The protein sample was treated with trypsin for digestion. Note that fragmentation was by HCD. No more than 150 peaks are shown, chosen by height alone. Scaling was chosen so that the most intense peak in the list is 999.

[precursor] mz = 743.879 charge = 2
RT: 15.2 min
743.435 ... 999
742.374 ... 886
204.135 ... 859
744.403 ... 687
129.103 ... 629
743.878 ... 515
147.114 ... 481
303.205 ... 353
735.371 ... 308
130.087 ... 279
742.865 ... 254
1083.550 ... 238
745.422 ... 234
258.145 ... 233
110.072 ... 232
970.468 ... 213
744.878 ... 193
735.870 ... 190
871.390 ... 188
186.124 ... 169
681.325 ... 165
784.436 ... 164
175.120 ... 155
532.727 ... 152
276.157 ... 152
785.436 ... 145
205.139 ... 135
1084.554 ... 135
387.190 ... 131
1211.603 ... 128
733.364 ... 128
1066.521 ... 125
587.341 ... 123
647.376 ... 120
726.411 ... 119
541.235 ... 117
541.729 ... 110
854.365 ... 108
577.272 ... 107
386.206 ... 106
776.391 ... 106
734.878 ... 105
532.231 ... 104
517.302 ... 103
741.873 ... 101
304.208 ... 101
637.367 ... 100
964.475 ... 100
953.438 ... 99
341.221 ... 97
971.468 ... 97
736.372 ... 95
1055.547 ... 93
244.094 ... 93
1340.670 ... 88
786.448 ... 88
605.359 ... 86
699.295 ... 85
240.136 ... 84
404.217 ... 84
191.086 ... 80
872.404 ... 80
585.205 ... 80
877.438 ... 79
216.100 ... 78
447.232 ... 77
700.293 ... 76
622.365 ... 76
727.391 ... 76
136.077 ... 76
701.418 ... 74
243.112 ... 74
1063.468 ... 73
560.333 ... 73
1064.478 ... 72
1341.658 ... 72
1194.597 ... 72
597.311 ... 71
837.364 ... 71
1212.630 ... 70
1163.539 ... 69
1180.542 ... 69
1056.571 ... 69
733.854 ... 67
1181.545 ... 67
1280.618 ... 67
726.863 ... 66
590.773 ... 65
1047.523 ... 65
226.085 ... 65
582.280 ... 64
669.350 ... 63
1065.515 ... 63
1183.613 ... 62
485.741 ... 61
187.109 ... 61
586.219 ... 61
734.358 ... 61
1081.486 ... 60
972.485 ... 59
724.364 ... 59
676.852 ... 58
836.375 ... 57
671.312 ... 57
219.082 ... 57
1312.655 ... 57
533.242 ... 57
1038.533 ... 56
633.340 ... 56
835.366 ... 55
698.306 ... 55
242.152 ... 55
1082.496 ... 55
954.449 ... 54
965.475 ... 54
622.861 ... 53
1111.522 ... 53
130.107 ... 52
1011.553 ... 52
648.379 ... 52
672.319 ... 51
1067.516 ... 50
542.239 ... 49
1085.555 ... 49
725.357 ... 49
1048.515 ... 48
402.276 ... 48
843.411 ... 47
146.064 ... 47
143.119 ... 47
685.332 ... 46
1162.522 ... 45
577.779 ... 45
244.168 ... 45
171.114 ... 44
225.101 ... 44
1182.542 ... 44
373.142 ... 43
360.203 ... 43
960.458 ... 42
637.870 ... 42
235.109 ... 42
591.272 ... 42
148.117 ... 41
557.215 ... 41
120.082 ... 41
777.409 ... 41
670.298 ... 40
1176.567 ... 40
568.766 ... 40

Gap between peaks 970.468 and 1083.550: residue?
A difference of 113.082 is observed; it matches leucine or isoleucine (L/I), residue mass 113.084.

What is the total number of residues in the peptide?
The peptide is 12 residues long.

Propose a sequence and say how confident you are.
QNVERDEVLQEK (confidence 99%)

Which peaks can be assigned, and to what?
129.103  y1-H2O+
147.114  y1+
735.371  prec-NH3++
130.087  y1-NH3+
1083.550  b9+
258.145  y2-H2O+
970.468  b8+
735.870  prec-NH3++ isotope
871.390  b7+
276.157  y2+
1084.554  b9+ isotope
387.190  y3-NH3+
1211.603  b10+
1066.521  b9-NH3+
854.365  b7-NH3+
386.206  y3-H2O+
734.878  prec-H2O++
517.302  y4+
953.438  b8-NH3+
341.221  internal VLQ
971.468  b8+ isotope
736.372  prec-NH3++ 2nd isotope
1340.670  b11+
404.217  y3+
243.112  b2+
1194.597  b10-NH3+
597.311  b10-H2O++
226.085  b2-NH3+
1183.613  a10+
485.741  b8++
1312.655  a11+
954.449  b8-NH3+ isotope
130.107  y1-H2O+ isotope
1067.516  b9-NH3+ isotope
1085.555  b9+ 2nd isotope
843.411  y7-NH3+
225.101  b2-H2O+
148.117  y1+ isotope

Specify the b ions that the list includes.
b2, b7, b8, b9, b10 and b11.

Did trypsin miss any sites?
No cut occurred after R5, so the count is 1.

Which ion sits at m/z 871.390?
m/z 871.390 is assigned as b7+, that is, the first 7 residues (QNVERDE), charge 1+.

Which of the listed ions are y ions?
y1, y2, y3 and y4.